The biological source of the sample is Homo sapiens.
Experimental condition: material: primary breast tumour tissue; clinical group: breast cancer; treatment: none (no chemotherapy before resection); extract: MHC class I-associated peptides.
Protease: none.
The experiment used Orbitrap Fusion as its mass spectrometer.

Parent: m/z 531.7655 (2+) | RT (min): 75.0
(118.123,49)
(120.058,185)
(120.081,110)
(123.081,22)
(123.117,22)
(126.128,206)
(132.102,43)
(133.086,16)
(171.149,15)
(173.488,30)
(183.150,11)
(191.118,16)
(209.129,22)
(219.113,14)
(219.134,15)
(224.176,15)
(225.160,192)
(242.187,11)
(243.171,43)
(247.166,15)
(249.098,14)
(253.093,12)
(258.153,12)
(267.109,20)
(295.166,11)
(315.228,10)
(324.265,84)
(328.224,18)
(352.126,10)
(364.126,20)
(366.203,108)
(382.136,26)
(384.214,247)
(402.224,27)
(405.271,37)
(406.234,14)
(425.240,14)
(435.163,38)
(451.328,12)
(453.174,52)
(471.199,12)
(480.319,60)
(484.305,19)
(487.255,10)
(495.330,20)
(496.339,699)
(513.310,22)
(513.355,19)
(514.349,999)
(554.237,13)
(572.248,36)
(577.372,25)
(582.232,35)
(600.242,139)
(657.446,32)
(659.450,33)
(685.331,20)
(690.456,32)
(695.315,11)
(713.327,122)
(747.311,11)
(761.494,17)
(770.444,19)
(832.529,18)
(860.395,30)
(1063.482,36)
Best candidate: EHDAFIFAL (prob. 0.99)
Elemental formula: C51H71N11O14 | Calculated monoisotopic mass: 1061.5182 Da | Intensity explained: 17% | Protein match: Nuclear pore complex protein Nup160 (NUP160, Q12769) | Organism: Homo sapiens | Neutral mass: 1061.516 Da
Ion assignments:
132.102  y1
267.109  b2
382.136  b3
453.174  b4
600.242  b5
713.327  b6
860.395  b7
249.098  b2-18
364.126  b3-18
435.163  b4-18
582.232  b5-18
695.315  b6-18
572.248  a5
685.331  a6
120.081  imm. F